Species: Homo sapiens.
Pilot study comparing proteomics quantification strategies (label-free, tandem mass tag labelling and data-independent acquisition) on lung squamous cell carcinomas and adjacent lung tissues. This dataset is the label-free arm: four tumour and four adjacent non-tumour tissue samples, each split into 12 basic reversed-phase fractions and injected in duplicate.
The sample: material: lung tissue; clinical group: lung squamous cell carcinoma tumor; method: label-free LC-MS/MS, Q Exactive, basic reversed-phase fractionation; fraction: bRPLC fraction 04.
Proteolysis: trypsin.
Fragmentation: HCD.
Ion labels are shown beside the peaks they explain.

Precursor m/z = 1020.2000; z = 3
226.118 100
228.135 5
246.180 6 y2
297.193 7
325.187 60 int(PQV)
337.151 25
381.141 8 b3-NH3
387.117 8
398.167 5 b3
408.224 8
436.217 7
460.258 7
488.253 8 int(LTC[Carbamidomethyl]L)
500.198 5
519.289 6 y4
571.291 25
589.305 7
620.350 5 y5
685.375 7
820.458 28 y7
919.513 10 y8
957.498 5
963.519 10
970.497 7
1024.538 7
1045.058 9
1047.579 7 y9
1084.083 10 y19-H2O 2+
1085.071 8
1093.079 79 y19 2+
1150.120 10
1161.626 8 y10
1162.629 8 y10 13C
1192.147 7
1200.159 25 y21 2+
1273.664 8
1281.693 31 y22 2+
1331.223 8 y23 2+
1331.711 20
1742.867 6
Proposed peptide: [Carbamyl]-EPQVYTLPPSRDELTKNQVSLTC[Carbamidomethyl]LVK, probability 0.90
Modified residues: carbamylation on the N-terminus and carbamidomethylation on C23; Calculated monoisotopic mass: 3057.5805 Da; Mass error: -0.8 ppm; Intensity explained: 50%; Stretches of unproven order: E1-Q3, T6-L7, P8-K16, S20-L21, C23-L24, V25-K26